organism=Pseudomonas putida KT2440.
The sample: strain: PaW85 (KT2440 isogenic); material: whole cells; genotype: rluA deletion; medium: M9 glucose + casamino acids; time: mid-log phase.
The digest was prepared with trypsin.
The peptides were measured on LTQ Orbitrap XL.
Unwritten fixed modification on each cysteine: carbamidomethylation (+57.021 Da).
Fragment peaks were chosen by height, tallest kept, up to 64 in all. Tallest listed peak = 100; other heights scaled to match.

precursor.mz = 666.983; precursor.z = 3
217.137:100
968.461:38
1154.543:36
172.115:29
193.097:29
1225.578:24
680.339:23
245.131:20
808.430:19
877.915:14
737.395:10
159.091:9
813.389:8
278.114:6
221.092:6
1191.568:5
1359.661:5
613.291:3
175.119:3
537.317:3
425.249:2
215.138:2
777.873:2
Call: MLEATDLAWCAAESFKR (0.99)
Chemical formula: C87H135N23O27S2
Calculated monoisotopic mass: 1997.9339 Da
Matched intensity: 73%
Bond coverage: 10 of 16
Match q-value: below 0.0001
From protein: Coenzyme A biosynthesis bifunctional protein CoaBC (dfp, Q88C96)
Position in protein: 167-183
Peak labels:
| m/z | ion |
|---|---|
| 217.137 | a(2) |
| 968.461 | y(8) |
| 1154.543 | y(9) |
| 1225.578 | y(10) |
| 245.131 | b(2) |
| 808.430 | y(7) |
| 877.915 | y(15)++ |
| 737.395 | y(6) |
| 159.091 | immonium W |
| 813.389 | y(14)++ |
| 613.291 | y(10)++ |
| 175.119 | y(1) |
| 537.317 | y(4) |
| 777.873 | y(13)++ |